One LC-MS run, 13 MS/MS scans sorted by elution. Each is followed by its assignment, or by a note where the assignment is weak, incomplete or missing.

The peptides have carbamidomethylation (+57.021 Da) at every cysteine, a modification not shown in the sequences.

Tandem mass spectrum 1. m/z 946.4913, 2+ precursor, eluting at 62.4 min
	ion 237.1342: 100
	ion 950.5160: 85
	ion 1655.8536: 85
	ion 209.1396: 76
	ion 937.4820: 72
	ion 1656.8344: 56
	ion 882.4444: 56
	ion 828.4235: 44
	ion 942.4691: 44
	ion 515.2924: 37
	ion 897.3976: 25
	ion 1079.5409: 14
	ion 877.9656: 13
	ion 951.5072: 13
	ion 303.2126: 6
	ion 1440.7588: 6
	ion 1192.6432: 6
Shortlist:
1. HVGGTTFLEPVGHRQEK - probable, 90%
Formula: C83H130N26O25 | Theoretical neutral mass: 1890.9700 Da | Precursor mass error: -1.1 ppm | From protein: Formate-dependent phosphoribosylglycinamide formyltransferase (purT, Q88MW1) | Organism: Pseudomonas putida
Peak assignments: 950.5160 is y8; 1192.6432 is y10; 1440.7588 is y12; 1655.8536 is y15; 828.4235 is y15++; 877.9656 is y16++; 237.1342 is b2; 942.4691 is b9; 209.1396 is a2; 937.4820 is p-H2O++

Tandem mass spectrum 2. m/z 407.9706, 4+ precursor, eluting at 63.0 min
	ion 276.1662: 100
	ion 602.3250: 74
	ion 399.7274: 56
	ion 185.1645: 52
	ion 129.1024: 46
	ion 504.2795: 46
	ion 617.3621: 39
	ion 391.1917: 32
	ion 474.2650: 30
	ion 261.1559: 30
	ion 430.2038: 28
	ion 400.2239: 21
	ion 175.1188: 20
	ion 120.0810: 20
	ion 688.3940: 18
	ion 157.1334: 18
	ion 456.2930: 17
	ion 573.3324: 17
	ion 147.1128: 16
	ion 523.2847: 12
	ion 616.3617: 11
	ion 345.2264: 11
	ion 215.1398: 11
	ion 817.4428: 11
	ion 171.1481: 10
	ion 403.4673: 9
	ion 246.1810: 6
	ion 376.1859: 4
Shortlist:
1. SERGPTAIEAIKDNK - secure, 99%
Formula: C68H117N21O25 | Theoretical neutral mass: 1627.8529 Da | Precursor mass error: +0.2 ppm | From protein: Fumarate hydratase class I (PP_0897, Q88PF3) | Organism: Pseudomonas putida
Peak assignments: 147.1128 is y1; 261.1559 is y2; 376.1859 is y3; 504.2795 is y4; 617.3621 is y5; 688.3940 is y6; 817.4428 is y7; 430.2038 is b4; 129.1024 is y1-H2O; 400.2239 is y7-H2O++; 403.4673 is p-H2O++++

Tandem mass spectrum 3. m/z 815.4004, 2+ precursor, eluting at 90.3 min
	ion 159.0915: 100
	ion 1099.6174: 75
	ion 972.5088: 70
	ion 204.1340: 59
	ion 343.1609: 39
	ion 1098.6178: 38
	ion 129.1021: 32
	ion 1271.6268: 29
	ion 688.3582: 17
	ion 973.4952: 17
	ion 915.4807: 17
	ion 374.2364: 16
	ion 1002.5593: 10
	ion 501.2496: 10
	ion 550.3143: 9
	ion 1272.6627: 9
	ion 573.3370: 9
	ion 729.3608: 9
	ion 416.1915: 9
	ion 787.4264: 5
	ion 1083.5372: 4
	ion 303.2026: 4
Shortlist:
1. TAWGNQGGAVDAQAVGK - secure, 99%
Formula: C69H108N22O24 | Theoretical neutral mass: 1628.7907 Da | Precursor mass error: -2.7 ppm | From protein: Alcohol dehydrogenase cytochrome c subunit (adhB, Q88GU4) | Organism: Pseudomonas putida
Peak assignments: 204.1340 is y2; 303.2026 is y3; 374.2364 is y4; 573.3370 is y6; 688.3582 is y7; 787.4264 is y8; 915.4807 is y10; 972.5088 is y11; 1271.6268 is y14; 729.3608 is y15++; 416.1915 is b4; 129.1021 is y1-H2O; 1083.5372 is y12-NH3; 343.1609 is GAVD internal; 159.0915 is Imm-W

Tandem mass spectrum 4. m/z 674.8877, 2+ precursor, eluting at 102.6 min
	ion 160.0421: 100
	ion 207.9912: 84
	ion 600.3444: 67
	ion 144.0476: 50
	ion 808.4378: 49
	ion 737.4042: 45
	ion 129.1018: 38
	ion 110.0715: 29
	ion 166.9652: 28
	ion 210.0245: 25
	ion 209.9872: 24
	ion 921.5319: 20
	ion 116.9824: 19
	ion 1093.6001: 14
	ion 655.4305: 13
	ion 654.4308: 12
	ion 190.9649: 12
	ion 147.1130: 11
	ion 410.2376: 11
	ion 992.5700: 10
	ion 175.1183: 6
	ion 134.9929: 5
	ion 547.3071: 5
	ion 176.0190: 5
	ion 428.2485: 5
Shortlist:
1. AALTALAHPSLQR - secure, 99%
Formula: C59H101N19O17 | Theoretical neutral mass: 1347.7623 Da | Precursor mass error: -1.1 ppm | From protein: Lipoprotein (PP_1325, Q88N87) | Organism: Pseudomonas putida
Peak assignments: 175.1183 is y1; 600.3444 is y5; 737.4042 is y6; 808.4378 is y7; 921.5319 is y8; 992.5700 is y9; 1093.6001 is y10; 547.3071 is y10++; 428.2485 is b5; 410.2376 is b5-H2O; 110.0715 is Imm-H

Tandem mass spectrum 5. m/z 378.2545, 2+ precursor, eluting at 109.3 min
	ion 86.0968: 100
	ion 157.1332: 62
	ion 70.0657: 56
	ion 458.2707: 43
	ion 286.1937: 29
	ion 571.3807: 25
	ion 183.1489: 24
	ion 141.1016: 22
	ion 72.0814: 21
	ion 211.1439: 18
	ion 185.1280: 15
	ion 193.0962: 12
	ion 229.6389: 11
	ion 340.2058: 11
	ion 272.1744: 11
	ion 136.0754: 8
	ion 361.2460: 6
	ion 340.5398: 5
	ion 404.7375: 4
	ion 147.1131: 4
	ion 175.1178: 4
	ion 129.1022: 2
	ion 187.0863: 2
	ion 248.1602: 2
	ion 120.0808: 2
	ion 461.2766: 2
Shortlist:
1. ALPLLTK - probable, 95%
Formula: C36H66N8O9 | Theoretical neutral mass: 754.4953 Da | Precursor mass error: -1.1 ppm | From protein: Short-chain dehydrogenase (PP_0738, Q88PW0) | Organism: Pseudomonas putida
Peak assignments: 147.1131 is y1; 248.1602 is y2; 361.2460 is y3; 571.3807 is y5; 286.1937 is y5++; 185.1280 is b2; 129.1022 is y1-H2O; 157.1332 is a2; 183.1489 is LP-CO internal; 211.1439 is LP internal; 70.0657 is Imm-P; 86.0968 is Imm-L/I

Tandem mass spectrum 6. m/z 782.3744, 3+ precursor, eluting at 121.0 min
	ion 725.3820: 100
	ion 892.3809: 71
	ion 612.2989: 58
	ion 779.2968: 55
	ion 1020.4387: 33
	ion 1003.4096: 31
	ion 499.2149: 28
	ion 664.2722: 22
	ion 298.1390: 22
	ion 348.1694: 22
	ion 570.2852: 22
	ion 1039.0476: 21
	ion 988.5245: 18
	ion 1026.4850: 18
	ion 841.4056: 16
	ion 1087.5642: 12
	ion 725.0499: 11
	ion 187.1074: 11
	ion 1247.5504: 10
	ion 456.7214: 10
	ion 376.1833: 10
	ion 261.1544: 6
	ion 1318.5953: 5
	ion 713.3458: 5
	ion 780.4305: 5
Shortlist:
1. SVPAESNITQANLQLDCQDKN - probable, 90%
Formula: C95H157N29O38S | Theoretical neutral mass: 2344.0965 Da | Precursor mass error: +2.1 ppm | From protein: serine O-acetyltransferase (PP_0228, Q88RA5) | Organism: Pseudomonas putida
Peak assignments: 261.1544 is y2; 376.1833 is y3; 664.2722 is y5; 779.2968 is y6; 892.3809 is y7; 1020.4387 is y8; 1247.5504 is y10; 1318.5953 is y11; 187.1074 is b2; 1003.4096 is y8-NH3; 298.1390 is PAE internal; 499.2149 is PAESN internal; 612.2989 is PAESNI internal

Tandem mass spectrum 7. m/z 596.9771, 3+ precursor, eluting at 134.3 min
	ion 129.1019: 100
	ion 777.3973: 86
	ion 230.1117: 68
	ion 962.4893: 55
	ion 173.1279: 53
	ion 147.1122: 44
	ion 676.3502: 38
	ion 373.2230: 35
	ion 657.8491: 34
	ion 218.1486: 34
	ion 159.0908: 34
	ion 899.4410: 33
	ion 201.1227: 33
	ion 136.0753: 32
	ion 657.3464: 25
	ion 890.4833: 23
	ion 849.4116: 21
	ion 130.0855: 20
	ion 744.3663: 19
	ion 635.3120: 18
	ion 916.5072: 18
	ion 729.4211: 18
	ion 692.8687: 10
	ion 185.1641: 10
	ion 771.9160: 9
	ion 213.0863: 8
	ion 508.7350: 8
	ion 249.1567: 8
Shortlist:
1. KNTPVETELTDIETAK - uncertain, 45%
2. KNTPVETEITDIETAK - uncertain, 45%
Peak assignments, assuming the first: 147.1122 is y1; 218.1486 is y2; 676.3502 is y6; 777.3973 is y7; 890.4833 is y8; 899.4410 is b8; 129.1019 is y1-H2O; 130.0855 is y1-NH3; 201.1227 is y2-NH3

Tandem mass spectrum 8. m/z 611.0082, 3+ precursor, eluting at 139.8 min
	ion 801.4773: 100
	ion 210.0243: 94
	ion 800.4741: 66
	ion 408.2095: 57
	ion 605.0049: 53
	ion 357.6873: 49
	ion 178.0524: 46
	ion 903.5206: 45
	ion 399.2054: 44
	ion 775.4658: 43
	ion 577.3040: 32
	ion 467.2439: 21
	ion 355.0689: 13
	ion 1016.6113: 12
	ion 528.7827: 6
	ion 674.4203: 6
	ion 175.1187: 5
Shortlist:
1. RGYSIHTLQTTVLSVR - probable, 90%
Formula: C80H135N25O24 | Theoretical neutral mass: 1830.0112 Da | Precursor mass error: -4.6 ppm | From protein: NAD-specific glutamate dehydrogenase (gdhB, Q88L55) | Organism: Pseudomonas putida
Peak assignments: 175.1187 is y1; 674.4203 is y6; 775.4658 is y7; 903.5206 is y8; 1016.6113 is y9; 577.3040 is b5; 357.6873 is b6++; 408.2095 is b7++; 528.7827 is b9++; 399.2054 is b7-H2O++; 605.0049 is p-H2O+++

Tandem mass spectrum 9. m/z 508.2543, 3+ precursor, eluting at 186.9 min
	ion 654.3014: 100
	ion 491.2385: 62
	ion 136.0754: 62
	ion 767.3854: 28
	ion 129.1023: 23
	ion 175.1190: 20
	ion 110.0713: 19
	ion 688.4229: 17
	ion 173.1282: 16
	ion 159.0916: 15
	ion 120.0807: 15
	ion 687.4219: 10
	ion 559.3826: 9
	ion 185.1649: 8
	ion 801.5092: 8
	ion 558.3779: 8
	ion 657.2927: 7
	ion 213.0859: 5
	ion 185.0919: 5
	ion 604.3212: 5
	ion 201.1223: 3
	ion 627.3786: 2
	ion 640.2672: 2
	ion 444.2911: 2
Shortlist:
1. NGWEGLVIYGCVR - probable, 90%
Formula: C68H103N19O19S | Theoretical neutral mass: 1521.7398 Da | Precursor mass error: +0.8 ppm | From protein: Putative 4-hydroxy-4-methyl-2-oxoglutarate aldolase (PP_2084, Q88L51) | Organism: Pseudomonas putida
Peak assignments: 175.1190 is y1; 491.2385 is y4; 654.3014 is y5; 767.3854 is y6; 657.2927 is b6; 640.2672 is b6-NH3; 136.0754 is Imm-Y; 159.0916 is Imm-W

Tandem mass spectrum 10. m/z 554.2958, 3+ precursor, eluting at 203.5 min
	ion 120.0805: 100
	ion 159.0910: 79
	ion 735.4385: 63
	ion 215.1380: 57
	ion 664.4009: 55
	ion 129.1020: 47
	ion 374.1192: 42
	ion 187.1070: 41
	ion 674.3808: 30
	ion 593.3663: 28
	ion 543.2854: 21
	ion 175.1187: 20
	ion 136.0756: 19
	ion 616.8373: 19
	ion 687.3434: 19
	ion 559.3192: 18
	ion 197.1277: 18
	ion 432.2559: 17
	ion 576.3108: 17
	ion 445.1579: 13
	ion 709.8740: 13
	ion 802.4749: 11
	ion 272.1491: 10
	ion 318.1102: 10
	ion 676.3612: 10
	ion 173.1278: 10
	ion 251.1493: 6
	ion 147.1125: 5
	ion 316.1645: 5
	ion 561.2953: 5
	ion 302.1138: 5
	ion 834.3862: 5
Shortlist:
1. EIWDMALKLEGVTR - secure, 99%
Formula: C74H121N19O22S | Theoretical neutral mass: 1659.8654 Da | Precursor mass error: +0.1 ppm | From protein: DNA polymerase III subunit alpha (dnaEA, Q88MG5) | Organism: Pseudomonas putida
Peak assignments: 175.1187 is y1; 432.2559 is y4; 561.2953 is y5; 674.3808 is y6; 802.4749 is y7; 559.3192 is y10++; 616.8373 is y11++; 709.8740 is y12++; 543.2854 is y5-H2O; 272.1491 is y5-H2O++; 215.1380 is a2; 318.1102 is DMA internal; 159.0910 is Imm-W

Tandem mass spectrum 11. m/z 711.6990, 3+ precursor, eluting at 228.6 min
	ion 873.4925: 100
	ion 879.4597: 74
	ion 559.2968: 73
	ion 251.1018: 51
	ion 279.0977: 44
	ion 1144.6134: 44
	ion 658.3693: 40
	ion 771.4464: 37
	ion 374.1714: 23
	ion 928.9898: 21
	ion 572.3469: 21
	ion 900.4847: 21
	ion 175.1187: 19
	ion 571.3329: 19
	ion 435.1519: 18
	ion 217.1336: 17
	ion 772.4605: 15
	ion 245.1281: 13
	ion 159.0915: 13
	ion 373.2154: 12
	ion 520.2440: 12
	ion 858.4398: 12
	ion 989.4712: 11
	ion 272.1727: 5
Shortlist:
1. LSGSGTQGAVMPFELVWTPR - probable, 90%
Formula: C96H149N25O28S | Theoretical neutral mass: 2132.0725 Da | Precursor mass error: +1.3 ppm | From protein: Carbohydrate-selective porin (oprB-II, Q88MX3) | Organism: Pseudomonas putida
Peak assignments: 175.1187 is y1; 272.1727 is y2; 373.2154 is y3; 559.2968 is y4; 658.3693 is y5; 771.4464 is y6; 900.4847 is y7; 1144.6134 is y9; 858.4398 is b10; 989.4712 is b11; 217.1336 is PF-CO internal; 245.1281 is PF internal; 374.1714 is PFE internal; 159.0915 is Imm-W

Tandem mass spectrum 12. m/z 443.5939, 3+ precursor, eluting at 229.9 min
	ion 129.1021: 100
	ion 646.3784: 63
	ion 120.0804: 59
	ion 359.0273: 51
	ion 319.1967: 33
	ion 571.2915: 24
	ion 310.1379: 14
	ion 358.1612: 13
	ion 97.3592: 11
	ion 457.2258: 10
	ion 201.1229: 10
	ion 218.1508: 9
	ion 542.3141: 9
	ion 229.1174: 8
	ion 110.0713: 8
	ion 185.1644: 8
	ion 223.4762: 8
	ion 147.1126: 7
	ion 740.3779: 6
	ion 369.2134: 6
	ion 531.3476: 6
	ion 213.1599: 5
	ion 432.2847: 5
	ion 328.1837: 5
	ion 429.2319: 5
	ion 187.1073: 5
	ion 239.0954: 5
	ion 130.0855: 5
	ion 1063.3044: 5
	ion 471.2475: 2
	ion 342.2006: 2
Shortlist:
1. VLEDLIDVLTAK - secure, 99%
Formula: C60H105N13O20 | Theoretical neutral mass: 1327.7599 Da | Precursor mass error: -0.0 ppm | From protein: Tryptophan synthase subunit beta (PP_5431, A0A140FVX7) | Organism: Pseudomonas putida
Peak assignments: 147.1126 is y1; 218.1508 is y2; 319.1967 is y3; 432.2847 is y4; 531.3476 is y5; 646.3784 is y6; 213.1599 is b2; 342.2006 is b3; 457.2258 is b4; 129.1021 is y1-H2O; 130.0855 is y1-NH3; 201.1229 is y2-NH3; 185.1644 is a2; 429.2319 is a4; 328.1837 is IDV internal; 358.1612 is LED internal; 471.2475 is LEDL internal

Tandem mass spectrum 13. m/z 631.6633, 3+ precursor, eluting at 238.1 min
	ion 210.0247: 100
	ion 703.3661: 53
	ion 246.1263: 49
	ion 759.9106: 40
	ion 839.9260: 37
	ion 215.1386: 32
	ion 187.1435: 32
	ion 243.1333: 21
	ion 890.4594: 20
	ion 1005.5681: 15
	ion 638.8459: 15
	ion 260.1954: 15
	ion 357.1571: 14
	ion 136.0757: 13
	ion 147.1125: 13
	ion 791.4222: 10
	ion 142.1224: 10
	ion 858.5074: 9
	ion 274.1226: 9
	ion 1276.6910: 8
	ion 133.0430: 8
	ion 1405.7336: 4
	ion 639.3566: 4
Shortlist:
1. LTCIEGDVFEALRELK - secure, 99%
Formula: C83H137N21O27S | Theoretical neutral mass: 1891.9713 Da | Precursor mass error: -1.7 ppm | From protein: Ribosomal RNA large subunit methyltransferase I (rlmI, Q88CQ3) | Organism: Pseudomonas putida
Peak assignments: 147.1125 is y1; 260.1954 is y2; 858.5074 is y7; 1005.5681 is y8; 1276.6910 is y11; 638.8459 is y11++; 1405.7336 is y12; 703.3661 is y12++; 759.9106 is y13++; 839.9260 is y14++; 890.4594 is y15++; 215.1386 is b2; 357.1571 is b3-H2O; 187.1435 is a2; 243.1333 is IE internal; 246.1263 is CI-CO internal; 274.1226 is CI internal; 133.0430 is Imm-C(cam)

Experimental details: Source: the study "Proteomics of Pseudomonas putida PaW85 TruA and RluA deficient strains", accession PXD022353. The sample was obtained from Pseudomonas putida KT2440. Sample conditions: strain: PaW85 (KT2440 isogenic); material: whole cells; genotype: wild type; medium: M9 glucose + casamino acids; time: mid-log phase. Proteins were cut into peptides with trypsin. Which instrument? LTQ Orbitrap XL.